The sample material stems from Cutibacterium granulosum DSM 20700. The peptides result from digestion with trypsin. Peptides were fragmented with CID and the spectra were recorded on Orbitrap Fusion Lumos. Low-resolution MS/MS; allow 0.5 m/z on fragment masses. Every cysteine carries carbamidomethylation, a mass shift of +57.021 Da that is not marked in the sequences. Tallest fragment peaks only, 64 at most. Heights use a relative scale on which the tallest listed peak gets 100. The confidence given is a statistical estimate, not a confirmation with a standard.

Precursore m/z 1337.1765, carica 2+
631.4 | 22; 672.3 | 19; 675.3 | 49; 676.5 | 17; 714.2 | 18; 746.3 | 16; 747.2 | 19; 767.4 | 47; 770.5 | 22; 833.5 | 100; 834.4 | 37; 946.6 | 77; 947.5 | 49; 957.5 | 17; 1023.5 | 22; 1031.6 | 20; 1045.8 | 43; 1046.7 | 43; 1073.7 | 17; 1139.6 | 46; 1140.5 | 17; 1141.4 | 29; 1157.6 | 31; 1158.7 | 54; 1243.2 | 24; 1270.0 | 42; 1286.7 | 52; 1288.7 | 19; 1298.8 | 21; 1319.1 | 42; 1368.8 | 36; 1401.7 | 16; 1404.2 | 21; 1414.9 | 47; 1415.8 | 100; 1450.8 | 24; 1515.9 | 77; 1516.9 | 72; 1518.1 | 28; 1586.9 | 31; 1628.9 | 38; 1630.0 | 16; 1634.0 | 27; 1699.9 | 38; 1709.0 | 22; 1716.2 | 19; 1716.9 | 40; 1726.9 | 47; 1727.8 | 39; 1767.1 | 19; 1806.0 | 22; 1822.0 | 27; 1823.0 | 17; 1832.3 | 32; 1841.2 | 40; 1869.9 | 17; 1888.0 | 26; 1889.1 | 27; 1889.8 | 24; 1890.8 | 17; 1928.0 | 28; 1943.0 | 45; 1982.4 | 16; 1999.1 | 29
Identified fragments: {"y6": 675.3, "y8": 833.5, "y9": 946.6, "y10": 1045.8, "y11": 1158.7, "y12": 1286.7, "y14": 1414.9, "y15": 1515.9, "y16": 1586.9, "y17": 1716.2, "y19": 1888.0, "b10": 957.5, "b12": 1157.6, "b18": 1726.9, "y20-H2O": 1999.1, "b12-H2O": 1139.6, "b18-H2O": 1709.0, "b19-H2O": 1822.0, "y8 M+1": 834.4, "y9 M+1": 947.5, "b12-H2O M+1": 1140.5, "y15 M+1": 1516.9, "b18 M+1": 1727.8, "y19 M+1": 1889.1}
Best hit: AATIEGLEGDEATGAQIVLSACSAPLK at M+1
Chance of being right: 0.85
Next best: none
PTMs: only the fixed ones; Chemical formula: C113H190N30O42S; Calculated mass: 2671.3375 Da; Cleavages seen: 11 of 26; Source protein: Chaperonin GroEL (groEL, U1F8I4); Position in protein: 423-449; Organism: Cutibacterium granulosum; Neutral mass: 2672.338 Da (M+1 peak); Residues the ladder does not order: A1-E8, G9-D10, G14-A15, S20-A21, C22-K27